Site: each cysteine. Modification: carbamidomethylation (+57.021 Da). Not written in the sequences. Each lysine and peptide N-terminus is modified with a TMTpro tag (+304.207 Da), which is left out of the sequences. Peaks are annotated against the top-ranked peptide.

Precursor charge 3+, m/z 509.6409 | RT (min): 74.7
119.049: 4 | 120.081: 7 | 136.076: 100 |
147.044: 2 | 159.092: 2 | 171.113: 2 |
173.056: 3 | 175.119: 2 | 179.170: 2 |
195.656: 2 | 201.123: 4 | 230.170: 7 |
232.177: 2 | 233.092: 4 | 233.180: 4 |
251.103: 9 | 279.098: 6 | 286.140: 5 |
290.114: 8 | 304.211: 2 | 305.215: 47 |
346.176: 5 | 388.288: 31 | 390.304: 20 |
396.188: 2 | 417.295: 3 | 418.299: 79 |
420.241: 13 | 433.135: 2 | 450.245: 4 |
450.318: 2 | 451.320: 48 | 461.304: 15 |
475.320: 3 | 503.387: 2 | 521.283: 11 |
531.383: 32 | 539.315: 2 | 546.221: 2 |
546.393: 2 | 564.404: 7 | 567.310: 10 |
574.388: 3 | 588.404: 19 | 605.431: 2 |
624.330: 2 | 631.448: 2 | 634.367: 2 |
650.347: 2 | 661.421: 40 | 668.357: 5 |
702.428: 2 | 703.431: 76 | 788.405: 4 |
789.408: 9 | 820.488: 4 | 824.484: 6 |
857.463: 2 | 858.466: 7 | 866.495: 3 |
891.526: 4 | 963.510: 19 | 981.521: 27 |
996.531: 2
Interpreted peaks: 451.320: y1; 564.404: y2; 661.421: y3; 824.484: y4; 996.531: y6; 418.299: b1; 531.383: b2; 588.404: b3; 703.431: b4; 866.495: b5; 963.510: b6; 546.393: y2-H2O; 390.304: a1; 503.387: a2; 171.113: LG internal; 173.056: GD internal; 251.103: DY-CO internal; 279.098: DY internal; 286.140: LGD internal; 433.135: GDYD[-18.0106] internal; 136.076: immonium Y; 305.215: cleaved tag
Suggested sequence: ILGDYD[-18.0106]IK (0.90)
PTMs: dehydration on D6
Matched intensity: 69%
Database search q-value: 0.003
From protein: Synapsin-2 (Syn2, Q63537)
Residues: 136-143
Protein's organism: Rattus norvegicus
Observed mass: 1525.901 Da
Order not shown by the fragments: none

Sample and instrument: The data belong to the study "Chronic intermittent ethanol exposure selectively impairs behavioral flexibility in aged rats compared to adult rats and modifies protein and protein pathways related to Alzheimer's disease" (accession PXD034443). This sample is of Rattus norvegicus origin. Conditions of this sample: material: hippocampus; time: aged (70 weeks old at start); tmt mix: ethanol gavage and water gavage rats; fraction: 7. Proteolysis: trypsin. Acquisition instrument: Q Exactive HF.